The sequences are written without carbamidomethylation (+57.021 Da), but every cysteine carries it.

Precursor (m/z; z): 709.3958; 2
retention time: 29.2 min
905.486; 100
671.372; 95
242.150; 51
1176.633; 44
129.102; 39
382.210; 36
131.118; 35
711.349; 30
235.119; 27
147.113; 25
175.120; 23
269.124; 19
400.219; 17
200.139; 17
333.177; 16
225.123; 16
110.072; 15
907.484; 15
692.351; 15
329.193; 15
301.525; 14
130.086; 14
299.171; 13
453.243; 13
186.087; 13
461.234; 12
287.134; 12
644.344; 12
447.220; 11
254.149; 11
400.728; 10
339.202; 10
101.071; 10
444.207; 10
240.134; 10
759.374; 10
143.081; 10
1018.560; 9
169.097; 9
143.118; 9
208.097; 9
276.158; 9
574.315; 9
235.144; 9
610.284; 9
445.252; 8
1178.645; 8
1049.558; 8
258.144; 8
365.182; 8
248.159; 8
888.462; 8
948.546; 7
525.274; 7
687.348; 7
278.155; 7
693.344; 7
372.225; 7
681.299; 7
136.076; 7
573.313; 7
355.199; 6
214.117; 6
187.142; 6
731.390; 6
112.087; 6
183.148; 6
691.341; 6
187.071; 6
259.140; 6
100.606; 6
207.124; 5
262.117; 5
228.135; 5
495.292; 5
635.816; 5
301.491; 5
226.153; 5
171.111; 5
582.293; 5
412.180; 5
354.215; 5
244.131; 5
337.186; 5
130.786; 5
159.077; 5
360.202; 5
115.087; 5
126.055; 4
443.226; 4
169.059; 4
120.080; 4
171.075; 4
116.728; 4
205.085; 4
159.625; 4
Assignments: y1 +K (147.113) | y2 +E (276.158) | y3 +G (333.177) | y4 +Q (461.234) | y5 +I (574.315) | y6 +P (671.372) | y8 +PH (905.486) | y8^2 (453.243) | y9 +I (1018.560) | y11 +GT (1176.633) | b2 +IQ (242.150) | b3 +G (299.171) | b4 +T (400.219) | y1-18 (129.102) | y1-17 (130.086) | y2-18 (258.144) | y4-18 (443.226) | y4-17 (444.207) | y8-17 (888.462) | y12-17^2 (644.344) | b2-17 (225.123) | b4-18 (382.210) | b5-18 (495.292) | a4 (372.225) | int GT (159.077) | int GE-18 (169.059) | int QG (186.087) | int GE (187.071) | int PH-28 (207.124) | int PH (235.119) | int QGT-18 (269.124) | int QGT (287.134) | int PIQ (339.202) | int IPHP (445.252) | int PHPIQ (573.313) | immonium Q (101.071) | immonium H (110.072)
Matches:
* IQGTIPHPIQGEK [99%]
PTMs: none
Chemical formula: C63H104N18O19
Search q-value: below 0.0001
Protein match: Small ribosomal subunit protein uS5 (rpsE, A0ABY6IA55)
Protein positions: 100-112
Neutral mass: 1416.777 Da

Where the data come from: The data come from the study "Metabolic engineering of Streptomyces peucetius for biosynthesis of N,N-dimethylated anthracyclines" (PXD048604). Source species: Streptomyces peucetius subsp. caesius. Digest: trypsin. The peptide ions were fragmented by HCD; the mass spectrometer was Q Exactive HF.